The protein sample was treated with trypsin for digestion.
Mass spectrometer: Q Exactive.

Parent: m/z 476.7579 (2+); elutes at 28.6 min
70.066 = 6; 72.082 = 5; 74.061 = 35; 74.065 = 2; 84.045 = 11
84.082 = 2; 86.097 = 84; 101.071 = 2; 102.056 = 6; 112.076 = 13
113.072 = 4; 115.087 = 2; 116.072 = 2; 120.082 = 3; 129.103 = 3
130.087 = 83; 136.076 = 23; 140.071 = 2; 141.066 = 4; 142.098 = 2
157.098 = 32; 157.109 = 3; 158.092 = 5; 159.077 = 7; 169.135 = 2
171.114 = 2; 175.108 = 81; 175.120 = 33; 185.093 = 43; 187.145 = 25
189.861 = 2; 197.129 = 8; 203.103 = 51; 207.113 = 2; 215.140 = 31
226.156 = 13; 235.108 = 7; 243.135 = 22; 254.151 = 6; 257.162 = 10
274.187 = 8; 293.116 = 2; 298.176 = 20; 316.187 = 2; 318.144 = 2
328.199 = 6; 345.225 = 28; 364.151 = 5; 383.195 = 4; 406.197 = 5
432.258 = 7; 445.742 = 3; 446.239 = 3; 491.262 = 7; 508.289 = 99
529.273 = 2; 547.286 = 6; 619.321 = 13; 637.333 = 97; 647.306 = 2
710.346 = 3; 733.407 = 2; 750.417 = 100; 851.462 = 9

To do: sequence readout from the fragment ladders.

The precursor has m/z 476.7579 and charge 2+, which gives a neutral mass of 951.501 Da.

Reading the y ions from the C-terminus, with water plus a proton (19.018) as the start:
y1 175.120: +156.102 = R
y2 274.187: +99.067 = V
y3 345.225: +71.038 = A
y4 508.289: +163.064 = Y
y5 637.333: +129.044 = E
y6 750.417: +113.084 = L/I
y7 851.462: +101.045 = T
Last y -> MH+ (whole peptide): 101.05 = T

Beginning at a proton (1.007), read the b ions from the N-terminus:
b2 203.103: +202.096 = maybe A + M, or T + T; order not shown
b3 316.187: +113.084 = L/I

matched_peptide = TTLEYAVR; calculated_mass = 951.503 Da. Caveat: nothing in these steps tells L from I.

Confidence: 0.99
Peak labels:
immonium V	72.082
a1	74.061
immonium E-H2O	84.045
immonium L/I	86.097
immonium E	102.056
immonium Y	136.076
y1-H2O	157.109
y1-NH3	158.092
internal AV	171.114
a2	175.108
y1	175.120
b2-H2O	185.093
internal TL-CO	187.145
internal TL-H2O	197.129
b2	203.103
internal YA-CO	207.113
internal TL	215.140
internal YA	235.108
internal LE	243.135
y2-NH3	257.162
y2	274.187
internal EY	293.116
b3-H2O	298.176
b3	316.187
y3-NH3	328.199
y3	345.225
internal EYA	364.151
internal LEY	406.197
y4-NH3	491.262
y4	508.289
y5-H2O	619.321
y5	637.333
y6	750.417
y7	851.462